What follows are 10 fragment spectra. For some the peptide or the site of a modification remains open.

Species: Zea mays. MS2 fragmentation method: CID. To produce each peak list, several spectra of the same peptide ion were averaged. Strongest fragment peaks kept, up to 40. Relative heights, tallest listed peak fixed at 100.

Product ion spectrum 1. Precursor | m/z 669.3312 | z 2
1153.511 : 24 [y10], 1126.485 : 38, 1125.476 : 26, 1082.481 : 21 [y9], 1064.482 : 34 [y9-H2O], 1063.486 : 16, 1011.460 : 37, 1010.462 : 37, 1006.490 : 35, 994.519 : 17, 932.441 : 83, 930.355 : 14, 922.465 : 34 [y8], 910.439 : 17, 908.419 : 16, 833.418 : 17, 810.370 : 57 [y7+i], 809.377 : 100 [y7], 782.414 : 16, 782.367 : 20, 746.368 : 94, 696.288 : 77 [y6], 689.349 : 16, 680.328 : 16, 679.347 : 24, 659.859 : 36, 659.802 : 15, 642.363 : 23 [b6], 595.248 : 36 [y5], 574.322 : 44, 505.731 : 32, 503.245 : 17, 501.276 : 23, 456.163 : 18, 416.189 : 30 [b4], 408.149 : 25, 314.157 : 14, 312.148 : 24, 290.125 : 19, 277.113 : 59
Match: ALAC(+57.02)LLTMSN(+0.98)SR (very strong)
Chemical formula: C54H96N16O19S2

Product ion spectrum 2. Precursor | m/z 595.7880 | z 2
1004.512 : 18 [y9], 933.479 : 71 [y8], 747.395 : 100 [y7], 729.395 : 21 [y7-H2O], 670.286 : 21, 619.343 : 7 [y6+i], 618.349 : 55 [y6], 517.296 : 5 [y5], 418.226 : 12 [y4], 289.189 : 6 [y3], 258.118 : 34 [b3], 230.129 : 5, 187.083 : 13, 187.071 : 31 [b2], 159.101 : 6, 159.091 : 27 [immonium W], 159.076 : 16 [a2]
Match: DAAWETVEAAK (very strong)
Chemical formula: C52H79N13O19

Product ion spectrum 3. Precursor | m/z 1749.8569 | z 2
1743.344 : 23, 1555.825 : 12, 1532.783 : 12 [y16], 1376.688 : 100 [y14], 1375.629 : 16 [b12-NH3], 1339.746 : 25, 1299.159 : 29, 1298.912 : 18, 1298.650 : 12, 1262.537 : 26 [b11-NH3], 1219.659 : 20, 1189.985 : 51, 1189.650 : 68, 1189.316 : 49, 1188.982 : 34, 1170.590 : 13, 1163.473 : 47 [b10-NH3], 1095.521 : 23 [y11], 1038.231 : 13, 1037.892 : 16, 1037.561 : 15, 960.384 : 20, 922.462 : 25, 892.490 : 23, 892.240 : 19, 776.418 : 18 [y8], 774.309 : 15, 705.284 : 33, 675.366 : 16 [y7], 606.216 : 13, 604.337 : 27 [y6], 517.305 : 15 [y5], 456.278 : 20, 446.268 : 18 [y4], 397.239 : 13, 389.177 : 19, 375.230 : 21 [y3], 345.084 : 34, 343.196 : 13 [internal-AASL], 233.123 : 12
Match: C(+57.02)VFTDVSWNAVLTASSDLGVPALGMMTASAASLR (strong)
Chemical formula: C151H244N40O49S3; Species: Zea mays

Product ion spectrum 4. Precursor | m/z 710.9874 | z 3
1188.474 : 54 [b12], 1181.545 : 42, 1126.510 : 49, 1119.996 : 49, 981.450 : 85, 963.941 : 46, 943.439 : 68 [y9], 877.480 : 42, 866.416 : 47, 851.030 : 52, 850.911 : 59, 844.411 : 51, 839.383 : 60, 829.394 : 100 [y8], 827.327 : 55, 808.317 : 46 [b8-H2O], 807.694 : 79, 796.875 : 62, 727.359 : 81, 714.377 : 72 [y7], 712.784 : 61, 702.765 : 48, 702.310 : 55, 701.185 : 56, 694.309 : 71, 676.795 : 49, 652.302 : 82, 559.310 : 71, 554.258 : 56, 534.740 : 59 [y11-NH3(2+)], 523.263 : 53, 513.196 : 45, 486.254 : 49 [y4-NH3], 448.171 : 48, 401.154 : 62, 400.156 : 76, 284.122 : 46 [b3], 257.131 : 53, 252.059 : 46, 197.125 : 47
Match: APDWPDSGYGAANDGPGVTQR (weak)

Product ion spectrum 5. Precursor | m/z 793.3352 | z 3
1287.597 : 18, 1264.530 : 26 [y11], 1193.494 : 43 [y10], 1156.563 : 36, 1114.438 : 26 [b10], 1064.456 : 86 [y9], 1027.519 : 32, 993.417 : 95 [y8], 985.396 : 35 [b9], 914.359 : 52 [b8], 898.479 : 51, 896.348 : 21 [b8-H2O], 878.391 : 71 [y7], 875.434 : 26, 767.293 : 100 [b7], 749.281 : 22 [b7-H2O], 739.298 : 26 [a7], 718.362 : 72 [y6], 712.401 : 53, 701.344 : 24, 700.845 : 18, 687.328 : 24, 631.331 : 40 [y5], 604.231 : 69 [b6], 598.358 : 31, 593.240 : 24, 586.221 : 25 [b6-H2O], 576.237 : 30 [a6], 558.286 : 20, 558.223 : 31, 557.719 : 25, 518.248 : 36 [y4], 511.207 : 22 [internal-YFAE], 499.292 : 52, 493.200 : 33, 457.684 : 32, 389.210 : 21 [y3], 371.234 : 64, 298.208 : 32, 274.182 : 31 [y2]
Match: C(+57.02)TADGVYFAEAEADC(+57.02)SLEDVR (very strong)
Chemical formula: C98H148N26O39S2

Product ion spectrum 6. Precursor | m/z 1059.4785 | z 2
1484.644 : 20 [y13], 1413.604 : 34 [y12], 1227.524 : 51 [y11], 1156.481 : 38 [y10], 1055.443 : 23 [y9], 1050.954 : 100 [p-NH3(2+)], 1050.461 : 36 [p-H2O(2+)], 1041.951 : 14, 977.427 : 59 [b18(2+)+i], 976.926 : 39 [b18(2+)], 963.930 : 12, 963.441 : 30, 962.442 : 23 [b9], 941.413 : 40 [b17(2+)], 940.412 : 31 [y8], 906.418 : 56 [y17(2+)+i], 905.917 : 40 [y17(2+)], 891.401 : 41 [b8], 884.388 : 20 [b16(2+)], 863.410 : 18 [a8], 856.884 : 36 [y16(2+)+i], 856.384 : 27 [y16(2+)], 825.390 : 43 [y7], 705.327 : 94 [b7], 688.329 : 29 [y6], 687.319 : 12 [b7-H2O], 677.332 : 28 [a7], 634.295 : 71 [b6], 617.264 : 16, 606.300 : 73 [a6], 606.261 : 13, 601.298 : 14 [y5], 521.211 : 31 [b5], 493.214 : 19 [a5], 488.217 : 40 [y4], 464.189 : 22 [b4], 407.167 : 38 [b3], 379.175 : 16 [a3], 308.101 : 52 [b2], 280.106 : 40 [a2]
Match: C(+57.02)FVGGLAWATDDHSLHNAF (very strong)
Chemical formula: C95H132N26O28S

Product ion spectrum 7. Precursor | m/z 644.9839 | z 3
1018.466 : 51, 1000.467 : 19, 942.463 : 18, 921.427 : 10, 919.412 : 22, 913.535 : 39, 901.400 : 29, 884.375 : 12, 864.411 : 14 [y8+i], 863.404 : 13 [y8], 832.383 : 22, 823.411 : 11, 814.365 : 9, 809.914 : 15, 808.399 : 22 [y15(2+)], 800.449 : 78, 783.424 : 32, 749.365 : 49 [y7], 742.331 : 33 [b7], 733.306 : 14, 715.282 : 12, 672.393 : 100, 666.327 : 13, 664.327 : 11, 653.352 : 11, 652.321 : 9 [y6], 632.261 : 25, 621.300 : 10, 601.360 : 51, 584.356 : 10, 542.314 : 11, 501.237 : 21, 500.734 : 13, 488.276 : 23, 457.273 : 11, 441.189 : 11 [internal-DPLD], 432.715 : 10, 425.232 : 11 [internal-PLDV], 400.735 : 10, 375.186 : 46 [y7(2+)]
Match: AMDPLDVLSQNPDSVFGK (strong)
Chemical formula: C84H133N21O29S

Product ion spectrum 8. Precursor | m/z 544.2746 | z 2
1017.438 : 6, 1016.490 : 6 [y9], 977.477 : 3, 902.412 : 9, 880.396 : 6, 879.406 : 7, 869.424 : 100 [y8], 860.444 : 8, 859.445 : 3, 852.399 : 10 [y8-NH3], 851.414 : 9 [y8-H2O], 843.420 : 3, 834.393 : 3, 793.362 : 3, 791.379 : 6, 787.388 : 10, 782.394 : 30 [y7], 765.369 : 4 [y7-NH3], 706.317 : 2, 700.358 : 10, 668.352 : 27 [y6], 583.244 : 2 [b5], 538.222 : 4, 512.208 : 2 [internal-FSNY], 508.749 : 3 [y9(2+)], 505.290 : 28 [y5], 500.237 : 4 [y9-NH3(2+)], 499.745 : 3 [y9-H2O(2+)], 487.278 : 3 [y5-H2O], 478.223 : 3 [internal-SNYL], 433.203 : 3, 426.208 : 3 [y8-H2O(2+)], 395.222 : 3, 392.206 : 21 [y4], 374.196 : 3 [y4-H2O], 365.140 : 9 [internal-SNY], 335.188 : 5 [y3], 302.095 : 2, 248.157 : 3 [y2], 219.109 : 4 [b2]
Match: AFSNYLGSTK (very strong)
Chemical formula: C49H74N12O16

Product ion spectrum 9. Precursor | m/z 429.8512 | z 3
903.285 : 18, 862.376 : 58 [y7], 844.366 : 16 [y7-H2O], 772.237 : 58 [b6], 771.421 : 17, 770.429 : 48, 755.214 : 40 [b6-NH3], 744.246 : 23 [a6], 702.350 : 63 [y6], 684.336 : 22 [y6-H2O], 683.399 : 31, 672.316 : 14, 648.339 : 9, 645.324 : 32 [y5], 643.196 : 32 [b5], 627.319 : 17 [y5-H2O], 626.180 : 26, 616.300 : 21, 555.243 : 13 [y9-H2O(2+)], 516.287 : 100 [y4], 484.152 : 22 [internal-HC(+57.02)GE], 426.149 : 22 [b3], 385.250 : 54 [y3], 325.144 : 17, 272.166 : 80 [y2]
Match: C(+57.02)QHC(+57.02)GEMIPR (very strong)
Chemical formula: C50H82N18O16S3

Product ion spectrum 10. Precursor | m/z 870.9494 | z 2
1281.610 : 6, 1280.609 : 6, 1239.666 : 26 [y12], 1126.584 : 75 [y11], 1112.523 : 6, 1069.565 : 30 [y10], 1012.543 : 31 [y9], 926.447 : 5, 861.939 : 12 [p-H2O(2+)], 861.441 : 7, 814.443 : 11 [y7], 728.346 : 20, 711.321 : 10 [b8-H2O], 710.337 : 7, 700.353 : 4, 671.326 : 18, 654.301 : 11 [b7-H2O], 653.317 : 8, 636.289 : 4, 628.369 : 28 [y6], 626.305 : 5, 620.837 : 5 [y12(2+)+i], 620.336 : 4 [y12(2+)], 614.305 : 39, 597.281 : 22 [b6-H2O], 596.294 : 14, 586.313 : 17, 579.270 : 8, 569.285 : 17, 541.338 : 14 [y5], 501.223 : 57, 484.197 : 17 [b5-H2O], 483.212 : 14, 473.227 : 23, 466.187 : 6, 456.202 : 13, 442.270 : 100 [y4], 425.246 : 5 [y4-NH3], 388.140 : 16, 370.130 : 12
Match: DGTN(+0.98)LLGGPTWSVPLGR (very strong)
Chemical formula: C77H121N21O25